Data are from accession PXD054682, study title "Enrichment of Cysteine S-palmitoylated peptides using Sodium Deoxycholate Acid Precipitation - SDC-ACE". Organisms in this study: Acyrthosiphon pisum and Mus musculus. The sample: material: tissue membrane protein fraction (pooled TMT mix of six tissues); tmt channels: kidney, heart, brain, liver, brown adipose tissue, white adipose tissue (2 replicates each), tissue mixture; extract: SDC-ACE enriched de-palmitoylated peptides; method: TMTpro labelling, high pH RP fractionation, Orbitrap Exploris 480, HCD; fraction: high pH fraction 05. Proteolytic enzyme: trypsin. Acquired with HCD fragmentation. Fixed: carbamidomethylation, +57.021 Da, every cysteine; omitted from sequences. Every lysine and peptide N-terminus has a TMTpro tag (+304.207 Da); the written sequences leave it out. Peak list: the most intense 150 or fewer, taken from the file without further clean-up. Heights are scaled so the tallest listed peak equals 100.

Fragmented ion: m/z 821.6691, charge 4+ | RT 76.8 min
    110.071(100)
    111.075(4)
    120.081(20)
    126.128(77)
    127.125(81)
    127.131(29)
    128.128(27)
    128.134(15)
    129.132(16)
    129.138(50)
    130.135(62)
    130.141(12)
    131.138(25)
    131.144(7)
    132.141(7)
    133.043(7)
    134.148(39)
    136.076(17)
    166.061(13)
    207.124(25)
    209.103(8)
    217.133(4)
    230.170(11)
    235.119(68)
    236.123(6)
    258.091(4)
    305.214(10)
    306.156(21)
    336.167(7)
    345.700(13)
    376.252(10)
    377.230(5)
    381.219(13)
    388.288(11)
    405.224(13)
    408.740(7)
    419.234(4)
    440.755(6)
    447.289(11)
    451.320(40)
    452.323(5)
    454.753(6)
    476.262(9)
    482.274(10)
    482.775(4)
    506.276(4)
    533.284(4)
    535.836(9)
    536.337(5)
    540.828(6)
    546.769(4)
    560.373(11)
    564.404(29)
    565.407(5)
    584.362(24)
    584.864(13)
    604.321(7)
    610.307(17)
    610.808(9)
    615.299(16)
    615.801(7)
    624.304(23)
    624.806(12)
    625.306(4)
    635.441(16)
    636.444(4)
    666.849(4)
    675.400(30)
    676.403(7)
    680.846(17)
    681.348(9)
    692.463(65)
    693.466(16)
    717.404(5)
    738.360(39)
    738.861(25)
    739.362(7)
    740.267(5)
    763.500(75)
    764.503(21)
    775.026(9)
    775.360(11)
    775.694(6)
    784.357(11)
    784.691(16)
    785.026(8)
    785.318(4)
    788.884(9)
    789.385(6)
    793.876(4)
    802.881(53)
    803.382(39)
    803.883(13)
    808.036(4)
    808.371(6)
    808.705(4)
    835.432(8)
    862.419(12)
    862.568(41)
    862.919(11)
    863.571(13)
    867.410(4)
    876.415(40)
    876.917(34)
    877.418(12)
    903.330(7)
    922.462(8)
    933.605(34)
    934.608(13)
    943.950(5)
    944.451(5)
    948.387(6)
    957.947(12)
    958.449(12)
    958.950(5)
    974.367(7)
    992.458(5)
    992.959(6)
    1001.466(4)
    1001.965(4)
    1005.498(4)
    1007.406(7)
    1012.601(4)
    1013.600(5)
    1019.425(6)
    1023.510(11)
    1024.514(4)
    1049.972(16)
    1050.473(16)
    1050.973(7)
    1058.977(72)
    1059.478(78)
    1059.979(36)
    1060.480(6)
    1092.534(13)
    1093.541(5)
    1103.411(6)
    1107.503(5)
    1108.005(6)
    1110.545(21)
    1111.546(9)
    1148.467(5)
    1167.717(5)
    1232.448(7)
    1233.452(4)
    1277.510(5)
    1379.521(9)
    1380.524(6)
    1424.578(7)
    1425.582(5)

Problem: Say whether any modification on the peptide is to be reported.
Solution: The answer is no.

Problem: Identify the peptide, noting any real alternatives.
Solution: AALDCSTSHLDEFYSDPHAVAGALK (0.99)

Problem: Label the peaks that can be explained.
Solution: imm. H at 110.071 | imm. H M+1 at 111.075 | imm. F at 120.081 | tag reporter at 126.128 | tag reporter at 127.125 | tag reporter at 127.131 | tag reporter at 128.128 | tag reporter at 128.134 | tag reporter at 129.132 | tag reporter at 129.138 | tag reporter at 130.135 | tag reporter at 130.141 | tag reporter at 131.138 | tag reporter at 131.144 | tag reporter at 132.141 | imm. C(cam) at 133.043 | tag reporter at 134.148 | imm. Y at 136.076 | internal PH-CO at 207.124 | internal HA at 209.103 | internal PH at 235.119 | internal PH M+1 at 236.123 | tag ion at 305.214 | internal PHA at 306.156 | b1+ at 376.252 | internal PHAV at 405.224 | b2+ at 447.289 | y1+ at 451.320 | y1+ M+1 at 452.323 | internal PHAVA at 476.262 | internal PHAVAG at 533.284 | y8++ at 535.836 | y8++ M+1 at 536.337 | b3+ at 560.373 | y2+ at 564.404 | y2+ M+1 at 565.407 | y9++ at 584.362 | y9++ M+1 at 584.864 | b9-H2O++ at 615.299 | b9-H2O++ M+1 at 615.801 | b9++ at 624.304 | b9++ M+1 at 624.806 | b9++ M+2 at 625.306 | y3+ at 635.441 | y3+ M+1 at 636.444 | b4+ at 675.400 | b4+ M+1 at 676.403 | b10++ at 680.846 | b10++ M+1 at 681.348 | y4+ at 692.463 | y4+ M+1 at 693.466 | b11++ at 738.360 | b11++ M+1 at 738.861 | b11++ M+2 at 739.362 | y5+ at 763.500 | y5+ M+1 at 764.503 | b18+++ at 784.357 | b18+++ M+1 at 784.691 | b18+++ M+2 at 785.026 | b12-H2O++ at 793.876 | b12++ at 802.881 | b12++ M+1 at 803.382 | b12++ M+2 at 803.883 | b19+++ at 808.036 | b19+++ M+1 at 808.371 | b19+++ M+2 at 808.705 | b5+ at 835.432 | y6+ at 862.568 | y6+ M+1 at 863.571 | b13-H2O++ at 867.410 | b13++ at 876.415 | b13++ M+1 at 876.917 | b13++ M+2 at 877.418 | b6+ at 922.462 | y7+ at 933.605 | y7+ M+1 at 934.608 | b14++ at 957.947 | b14++ M+1 at 958.449 | b14++ M+2 at 958.950 | b15-H2O++ at 992.458 | b15-H2O++ M+1 at 992.959 | b15++ at 1001.466 | b15++ M+1 at 1001.965 | b7-H2O+ at 1005.498 | b7+ at 1023.510 | b7+ M+1 at 1024.514 | b16-H2O++ at 1049.972 | b16-H2O++ M+1 at 1050.473 | b16-H2O++ M+2 at 1050.973 | b16++ at 1058.977 | b16++ M+1 at 1059.478 | b16++ M+2 at 1059.979 | b16++ M+3 at 1060.480 | b8-H2O+ at 1092.534 | b8-H2O+ M+1 at 1093.541 | b17++ at 1107.503 | b17++ M+1 at 1108.005 | b8+ at 1110.545 | b8+ M+1 at 1111.546 | y9+ at 1167.717

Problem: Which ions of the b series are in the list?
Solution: b1, b2, b3, b4, b5, b6, b7, b8, b9, b10, b11, b12, b13, b14, b15, b16, b17, b18 and b19.

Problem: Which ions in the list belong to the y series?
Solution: y1, y2, y3, y4, y5, y6, y7, y8 and y9.